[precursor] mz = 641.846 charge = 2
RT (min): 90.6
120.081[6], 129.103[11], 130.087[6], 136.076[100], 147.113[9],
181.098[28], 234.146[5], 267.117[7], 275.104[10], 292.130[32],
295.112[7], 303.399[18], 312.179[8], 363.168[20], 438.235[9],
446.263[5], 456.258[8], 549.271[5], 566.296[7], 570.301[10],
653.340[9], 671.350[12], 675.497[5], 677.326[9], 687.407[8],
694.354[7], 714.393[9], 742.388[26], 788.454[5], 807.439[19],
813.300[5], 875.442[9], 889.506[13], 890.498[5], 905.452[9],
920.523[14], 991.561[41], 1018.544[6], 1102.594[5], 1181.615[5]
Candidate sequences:
- YQALLQQGFSK, 0.99
Formula: C59H91N15O17
Monoisotopic mass: 1281.6717 Da
Bonds covered: 8 of 10
Source protein: von Willebrand factor A domain-containing protein 8 (c12.2, M9PHH0)
Taxon: Drosophila melanogaster
Order not fixed by the main ion series: Y1-Q2, G8-F9
Assignments: 120.081 imm. F; 129.103 y1-H2O; 130.087 y1-NH3; 136.076 imm. Y; 147.113 y1; 234.146 y2; 275.104 b2-NH3; 292.130 b2; 363.168 b3; 438.235 y4; 549.271 y5-NH3; 566.296 y5; 677.326 y6-NH3; 694.354 y6; 807.439 y7; 920.523 y8; 991.561 y9; 1102.594 y10-NH3

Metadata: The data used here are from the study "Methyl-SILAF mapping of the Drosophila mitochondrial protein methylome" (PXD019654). The sample is from Drosophila melanogaster. Digested with trypsin. Fragmentation method: HCD.